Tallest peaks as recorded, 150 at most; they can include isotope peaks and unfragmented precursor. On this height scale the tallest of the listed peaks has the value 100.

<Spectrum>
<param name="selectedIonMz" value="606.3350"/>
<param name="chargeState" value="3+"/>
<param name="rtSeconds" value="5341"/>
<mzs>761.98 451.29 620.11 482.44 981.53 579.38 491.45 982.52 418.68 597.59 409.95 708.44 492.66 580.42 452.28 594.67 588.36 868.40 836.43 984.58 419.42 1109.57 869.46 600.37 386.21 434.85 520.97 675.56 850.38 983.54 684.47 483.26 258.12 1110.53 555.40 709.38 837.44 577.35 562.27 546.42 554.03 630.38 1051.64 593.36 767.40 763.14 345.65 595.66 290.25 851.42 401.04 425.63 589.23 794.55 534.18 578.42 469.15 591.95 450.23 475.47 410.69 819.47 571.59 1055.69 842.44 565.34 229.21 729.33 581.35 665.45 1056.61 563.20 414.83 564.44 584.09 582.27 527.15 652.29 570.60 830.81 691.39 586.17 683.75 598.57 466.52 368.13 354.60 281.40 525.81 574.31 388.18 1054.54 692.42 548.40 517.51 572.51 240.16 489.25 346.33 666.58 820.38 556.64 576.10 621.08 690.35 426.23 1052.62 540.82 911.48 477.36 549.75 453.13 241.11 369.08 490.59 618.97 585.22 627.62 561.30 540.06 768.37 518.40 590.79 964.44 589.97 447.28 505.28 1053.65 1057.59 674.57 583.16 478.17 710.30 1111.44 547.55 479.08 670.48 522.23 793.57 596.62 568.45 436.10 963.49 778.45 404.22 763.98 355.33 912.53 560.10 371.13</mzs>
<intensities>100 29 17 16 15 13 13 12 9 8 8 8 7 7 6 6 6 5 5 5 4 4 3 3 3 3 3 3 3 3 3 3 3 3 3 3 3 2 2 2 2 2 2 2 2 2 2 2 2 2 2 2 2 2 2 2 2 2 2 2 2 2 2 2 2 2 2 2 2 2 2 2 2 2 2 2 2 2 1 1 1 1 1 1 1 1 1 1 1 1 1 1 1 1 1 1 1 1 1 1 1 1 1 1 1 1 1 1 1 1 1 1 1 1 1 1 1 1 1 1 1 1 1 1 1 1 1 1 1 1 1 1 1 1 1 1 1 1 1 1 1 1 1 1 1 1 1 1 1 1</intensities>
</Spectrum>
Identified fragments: 451.29 is y(1)+ +K[TMTpro] | 579.38 is y(2)+ +Q | 290.25 is y(2)++ | 708.44 is y(3)+ +E | 836.43 is y(4)+ +Q | 418.68 is y(4)++ | 767.40 is b(4)+ | 868.40 is b(5)+ +T | 434.85 is b(5)++ | 981.53 is b(6)+ +I | 491.45 is b(6)++ | 1109.57 is b(7)+ +Q | 555.40 is b(7)++ | 620.11 is b(8)++ +E | 850.38 is b(5)-H2O+ | 482.44 is b(6)-H2O++ | 452.28 is y(1)+ 13C | 709.38 is y(3)+ 13C | 768.37 is b(4)+ 13C | 837.44 is y(4)+ 13C | 869.46 is b(5)+ 13C | 982.52 is b(6)+ 13C | 1110.53 is b(7)+ 13C
Candidates, best first:
  [TMTpro]-EAFDTIQEQK[TMTpro]	confident
Modified residues: a TMTpro tag on the N-terminus and a TMTpro tag on K10
Calculated mass: 1815.9864 Da
Error: -1.8 ppm
Matched intensity: 35%
Bonds covered: 6 of 9
Source protein: Spindle assembly abnormal protein 6 homolog (SASS6, Q6UVJ0)
Precursor neutral mass: 1815.983 Da
Residues whose order the peaks leave open: E1-D4

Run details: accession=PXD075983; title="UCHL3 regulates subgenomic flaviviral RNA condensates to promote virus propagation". The biological source of the sample is Homo sapiens. Experimental condition: strain: HEK293; material: streptavidin pulldown of cell lysate; extract: biotinylated proteins (BASU proximity labelling, streptavidin enrichment); mixed conditions: ZIKV sfRNA-BoxB or control RNA motif, Zika virus or mock infection. Digestion was done with trypsin. The instrument in this experiment was Q Exactive HF; ions were fragmented by CID. Fragments were measured at unit resolution, so match them within 0.5 m/z.